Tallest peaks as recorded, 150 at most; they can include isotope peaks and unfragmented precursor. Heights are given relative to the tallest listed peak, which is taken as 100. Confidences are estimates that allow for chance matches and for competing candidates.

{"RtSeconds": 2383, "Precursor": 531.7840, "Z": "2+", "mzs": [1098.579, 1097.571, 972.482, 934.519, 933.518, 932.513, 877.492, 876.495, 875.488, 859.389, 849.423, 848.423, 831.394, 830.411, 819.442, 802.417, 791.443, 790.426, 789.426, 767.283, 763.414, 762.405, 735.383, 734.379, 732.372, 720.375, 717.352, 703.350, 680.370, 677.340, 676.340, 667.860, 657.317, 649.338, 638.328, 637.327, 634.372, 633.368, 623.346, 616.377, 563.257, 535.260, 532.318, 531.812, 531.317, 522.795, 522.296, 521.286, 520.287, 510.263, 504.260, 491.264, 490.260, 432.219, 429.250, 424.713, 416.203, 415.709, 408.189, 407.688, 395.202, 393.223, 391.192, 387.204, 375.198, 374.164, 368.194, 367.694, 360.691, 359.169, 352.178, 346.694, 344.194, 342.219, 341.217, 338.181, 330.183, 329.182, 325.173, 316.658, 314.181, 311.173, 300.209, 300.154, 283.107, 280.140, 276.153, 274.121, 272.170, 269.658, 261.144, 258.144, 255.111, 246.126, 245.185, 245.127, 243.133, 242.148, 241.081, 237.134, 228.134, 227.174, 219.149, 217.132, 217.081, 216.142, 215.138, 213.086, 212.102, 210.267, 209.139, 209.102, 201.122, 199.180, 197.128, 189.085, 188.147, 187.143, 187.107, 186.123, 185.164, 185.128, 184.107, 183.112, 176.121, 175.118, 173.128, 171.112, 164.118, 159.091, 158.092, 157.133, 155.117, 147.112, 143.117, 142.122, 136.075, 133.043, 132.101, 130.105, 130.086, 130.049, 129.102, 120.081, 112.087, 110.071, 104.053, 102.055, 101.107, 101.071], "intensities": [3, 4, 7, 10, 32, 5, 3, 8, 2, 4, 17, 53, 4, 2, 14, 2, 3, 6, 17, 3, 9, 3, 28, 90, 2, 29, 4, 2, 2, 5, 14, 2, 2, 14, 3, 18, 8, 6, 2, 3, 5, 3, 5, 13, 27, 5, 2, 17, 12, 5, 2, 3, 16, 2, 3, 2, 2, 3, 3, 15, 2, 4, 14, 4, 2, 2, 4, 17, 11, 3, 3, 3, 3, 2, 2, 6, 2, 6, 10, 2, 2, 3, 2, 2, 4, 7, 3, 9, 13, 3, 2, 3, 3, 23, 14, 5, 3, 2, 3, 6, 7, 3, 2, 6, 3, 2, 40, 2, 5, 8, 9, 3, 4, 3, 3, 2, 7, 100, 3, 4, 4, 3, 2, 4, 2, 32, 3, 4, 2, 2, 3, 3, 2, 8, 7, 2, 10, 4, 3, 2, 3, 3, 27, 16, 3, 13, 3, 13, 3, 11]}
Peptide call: TLNPFVTDR - 99%
Modified residues: none | Calculated monoisotopic mass: 1061.5506 Da | Mass error: +2.7 ppm | Share of listed intensity explained: 45% | Cleavages seen: 6 of 8 | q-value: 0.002 | Protein match: Myb-like protein X (LOC116293919, A0A6P8HNM3) | Position in protein: 63-71 | Measured neutral mass: 1061.553 Da
Fragment annotation:
175.118 → y1
391.192 → y3
490.260 → y4
637.327 → y5
734.379 → y6
367.694 → y6(2+)
848.423 → y7
424.713 → y7(2+)
215.138 → b2
329.182 → b3
158.092 → y1-NH3
374.164 → y3-NH3
717.352 → y6-NH3
830.411 → y7-H2O
831.394 → y7-NH3
415.709 → y7-H2O(2+)
416.203 → y7-NH3(2+)
197.128 → b2-H2O
311.173 → b3-H2O
187.143 → a2
173.128 → int VT-CO
183.112 → int VT-H2O
184.107 → int NP-CO
189.085 → int TD-CO
201.122 → int VT
212.102 → int NP
217.081 → int TD
217.132 → int PF-CO
228.134 → int LN
245.127 → int PF
344.194 → int PFV
359.169 → int NPF
112.087 → immonium R-NH3
120.081 → immonium F
176.121 → y1 iso1
188.147 → a2 iso1
216.142 → b2 iso1
330.183 → b3 iso1
368.194 → y6(2+) iso1
491.264 → y4 iso1
638.328 → y5 iso1
735.383 → y6 iso1
849.423 → y7 iso1

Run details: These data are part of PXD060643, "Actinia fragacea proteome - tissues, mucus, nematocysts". The material is from Actinia fragacea. Digestion was done with trypsin. Spectra were acquired on Q Exactive HF.